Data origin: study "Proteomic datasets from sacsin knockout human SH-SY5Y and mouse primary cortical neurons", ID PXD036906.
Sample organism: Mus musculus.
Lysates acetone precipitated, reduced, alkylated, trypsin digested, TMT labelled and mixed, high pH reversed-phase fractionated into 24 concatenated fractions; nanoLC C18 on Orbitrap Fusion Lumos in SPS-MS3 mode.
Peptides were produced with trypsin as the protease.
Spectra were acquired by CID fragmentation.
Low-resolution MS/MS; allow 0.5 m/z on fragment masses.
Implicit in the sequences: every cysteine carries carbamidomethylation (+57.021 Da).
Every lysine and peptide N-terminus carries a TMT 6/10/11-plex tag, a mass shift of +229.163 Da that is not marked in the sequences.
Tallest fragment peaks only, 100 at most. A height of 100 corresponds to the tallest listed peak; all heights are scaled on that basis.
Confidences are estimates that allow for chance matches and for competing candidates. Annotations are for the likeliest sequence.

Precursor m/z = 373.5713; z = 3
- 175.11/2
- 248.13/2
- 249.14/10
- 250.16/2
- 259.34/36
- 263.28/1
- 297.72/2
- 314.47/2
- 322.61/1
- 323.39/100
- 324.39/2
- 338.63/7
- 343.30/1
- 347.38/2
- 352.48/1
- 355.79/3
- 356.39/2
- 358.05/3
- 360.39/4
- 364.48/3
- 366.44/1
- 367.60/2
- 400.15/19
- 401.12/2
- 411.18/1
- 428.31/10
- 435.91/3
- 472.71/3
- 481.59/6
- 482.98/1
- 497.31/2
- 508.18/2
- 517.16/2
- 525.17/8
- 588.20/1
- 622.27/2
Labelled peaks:
  428.31 y3 +PRR
  525.17 y4 +P
  360.39 y6++ +PP
  400.15 b2 +GL
  249.14 b3++ +P
  297.72 b4++ +P
  472.71 b7++ +PPR
  259.34 a1
  367.60 prec-H2O+++
  401.12 b2 iso1
Peptide candidates:
- GLPPPPRR | 95%
Chemical formula: C48[13C]4H88N15[15N]O11 | Share of listed intensity explained: 38% | Cleavages seen: 5 of 7 | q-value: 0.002 | Measured neutral mass: 1117.692 Da